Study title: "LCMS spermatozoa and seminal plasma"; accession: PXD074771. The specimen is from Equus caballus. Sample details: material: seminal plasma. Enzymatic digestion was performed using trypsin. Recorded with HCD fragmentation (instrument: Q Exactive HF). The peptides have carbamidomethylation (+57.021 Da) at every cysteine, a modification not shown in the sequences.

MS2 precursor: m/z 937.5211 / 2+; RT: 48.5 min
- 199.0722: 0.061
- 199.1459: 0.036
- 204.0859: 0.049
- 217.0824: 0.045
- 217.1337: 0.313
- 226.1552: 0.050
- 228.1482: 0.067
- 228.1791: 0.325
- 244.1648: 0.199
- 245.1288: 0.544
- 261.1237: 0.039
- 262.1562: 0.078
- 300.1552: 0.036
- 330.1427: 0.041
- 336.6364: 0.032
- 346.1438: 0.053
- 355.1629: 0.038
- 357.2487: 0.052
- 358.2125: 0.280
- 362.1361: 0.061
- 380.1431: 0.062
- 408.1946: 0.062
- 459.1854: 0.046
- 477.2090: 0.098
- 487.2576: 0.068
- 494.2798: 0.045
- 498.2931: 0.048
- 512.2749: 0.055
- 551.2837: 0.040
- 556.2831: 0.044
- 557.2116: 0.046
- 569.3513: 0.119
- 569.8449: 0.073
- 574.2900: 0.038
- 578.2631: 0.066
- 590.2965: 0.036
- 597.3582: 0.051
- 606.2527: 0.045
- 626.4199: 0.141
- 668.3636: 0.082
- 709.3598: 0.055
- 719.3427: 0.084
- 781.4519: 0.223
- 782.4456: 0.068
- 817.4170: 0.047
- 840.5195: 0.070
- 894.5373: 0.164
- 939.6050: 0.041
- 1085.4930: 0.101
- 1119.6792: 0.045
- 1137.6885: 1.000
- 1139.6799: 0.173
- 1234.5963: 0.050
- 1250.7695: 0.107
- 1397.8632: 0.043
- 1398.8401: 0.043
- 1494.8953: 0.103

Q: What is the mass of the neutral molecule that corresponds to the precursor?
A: Using (m/z − 1.00728) × 2, the mass is 1873.028 Da.

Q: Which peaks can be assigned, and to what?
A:
244.1648,y2 +PK
357.2487,y3 +L
626.4199,y6 +GVL
840.5195,y8 +VD
939.6050,y9 +V
1137.6885,y11 +PT
569.3513,y11++
1250.7695,y12 +L
1397.8632,y13 +F
1494.8953,y14 +P
217.0824,b2 +ES
380.1431,b3 +Y
226.1552,y2-H2O
1119.6792,y11-H2O
199.0722,b2-H2O
362.1361,b3-H2O
459.1854,b4-H2O
606.2527,b5-H2O
719.3427,b6-H2O
358.2125,int(PFL)
408.1946,int(YPF)
512.2749,int(PTVVD)

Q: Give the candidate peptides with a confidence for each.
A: ESYPFLPTVVDGVLLPK
How sure: 99%

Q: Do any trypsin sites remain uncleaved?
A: Missed sites: 0.